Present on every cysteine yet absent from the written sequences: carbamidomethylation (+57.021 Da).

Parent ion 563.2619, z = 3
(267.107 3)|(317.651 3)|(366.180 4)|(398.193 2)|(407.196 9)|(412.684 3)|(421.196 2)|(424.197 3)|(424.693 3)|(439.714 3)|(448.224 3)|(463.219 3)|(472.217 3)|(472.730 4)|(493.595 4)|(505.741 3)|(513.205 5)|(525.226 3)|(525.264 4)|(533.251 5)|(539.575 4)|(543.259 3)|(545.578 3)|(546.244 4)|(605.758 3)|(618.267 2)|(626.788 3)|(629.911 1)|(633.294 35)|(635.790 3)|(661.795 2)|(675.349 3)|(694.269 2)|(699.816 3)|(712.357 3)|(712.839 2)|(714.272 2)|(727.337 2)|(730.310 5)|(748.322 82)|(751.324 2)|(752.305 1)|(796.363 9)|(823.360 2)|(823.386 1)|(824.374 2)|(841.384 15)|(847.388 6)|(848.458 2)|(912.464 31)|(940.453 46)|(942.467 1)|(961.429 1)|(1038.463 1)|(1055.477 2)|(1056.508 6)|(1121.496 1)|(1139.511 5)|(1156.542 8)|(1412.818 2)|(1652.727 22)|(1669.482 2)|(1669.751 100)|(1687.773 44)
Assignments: y5 at 633.29 | y6 +D at 748.32 | y7 +V at 847.39 | y7^2 at 424.20 | y8 +N at 961.43 | y10^2 +M[Oxidation]K[hydroxyisobutyryl] at 661.80 | b2 +EH at 267.11 | b3 +V at 366.18 | b4 +M[Oxidation] at 513.21 | b5 +K[hydroxyisobutyryl] at 727.34 | b6 +N at 841.38 | b6^2 at 421.20 | b7 +V at 940.45 | b8 +D at 1055.48 | b10^2 +TN at 635.79 | b11^2 +Q at 699.82 | y6-18 at 730.31 | y8-18^2 at 472.22 | b6-17^2 at 412.68 | b8-17 at 1038.46 | b9-17 at 1139.51 | b10-18^2 at 626.79 | parent at 1687.77
Proposed peptide: EHVM[Oxidation]K[hydroxyisobutyryl]NVDTNQDR
Reliability: fairly high
PTMs: oxidation on M4 and hydroxyisobutyrylation on K5 | Chemical formula: C67H110N22O27S | Calculated mass: 1686.7631 Da | Error: +0.4 ppm | Share of listed intensity explained: 50% | Backbone bonds with an ion: 9 of 12 | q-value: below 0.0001 | Protein: Nucleobindin-1 (Nucb1, Q02819) | Species: Mus musculus | Observed mass: 1686.764 Da | Order not shown by the fragments: E1-H2, T9-N10, D12-R13

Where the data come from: Species: Mus musculus. Experimental condition: material: kidney. Proteolytic enzyme: trypsin. MS used: timsTOF Pro. Peaks come from MaxQuant's processed lists, in which most multiply charged fragments are given as 1+.